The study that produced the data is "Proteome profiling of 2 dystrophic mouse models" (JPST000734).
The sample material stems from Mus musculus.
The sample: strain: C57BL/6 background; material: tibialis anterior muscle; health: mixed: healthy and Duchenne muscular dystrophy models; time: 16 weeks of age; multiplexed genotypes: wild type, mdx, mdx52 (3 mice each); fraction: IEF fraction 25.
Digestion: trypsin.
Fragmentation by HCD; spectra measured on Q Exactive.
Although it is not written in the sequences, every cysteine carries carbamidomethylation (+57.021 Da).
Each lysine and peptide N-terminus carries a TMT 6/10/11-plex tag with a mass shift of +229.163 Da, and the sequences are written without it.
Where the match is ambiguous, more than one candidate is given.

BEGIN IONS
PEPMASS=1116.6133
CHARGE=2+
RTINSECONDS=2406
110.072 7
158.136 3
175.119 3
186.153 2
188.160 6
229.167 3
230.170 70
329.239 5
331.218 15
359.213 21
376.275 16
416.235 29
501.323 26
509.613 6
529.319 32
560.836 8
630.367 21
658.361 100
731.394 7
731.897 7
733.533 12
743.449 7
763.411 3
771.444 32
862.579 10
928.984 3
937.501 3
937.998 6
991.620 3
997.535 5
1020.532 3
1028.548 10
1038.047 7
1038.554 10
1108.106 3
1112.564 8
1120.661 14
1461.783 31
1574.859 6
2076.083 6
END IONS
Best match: EGLELPEDEEEKK, near certain, 99%
Modified residues: only the fixed ones | Molecular formula: C89[13C]12H165N18[15N]3O34 | Theoretical neutral mass: 2231.2141 Da | Intensity explained: 86% | Cleavages seen: 11 of 12 | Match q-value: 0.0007 | Stretches of unproven order: P6-E7
Fragment annotation: cleaved tag 230.170 | a1 331.218 | b1 359.213 | y1 376.275 | b2 416.235 | a3 501.323 | b3 529.319 | a4 630.367 | b4 658.361 | y8^2 731.394 | y8^2 isotope 731.897 | y2 733.533 | a5 743.449 | b5 771.444 | y3 862.579 | b12^2 928.984 | y12^2 937.501 | y12^2 isotope 937.998 | y4 991.620 | b7 997.535 | precursor-NH3^2 1108.106 | b8 1112.564 | y5 1120.661 | y8 1461.783 | y9 1574.859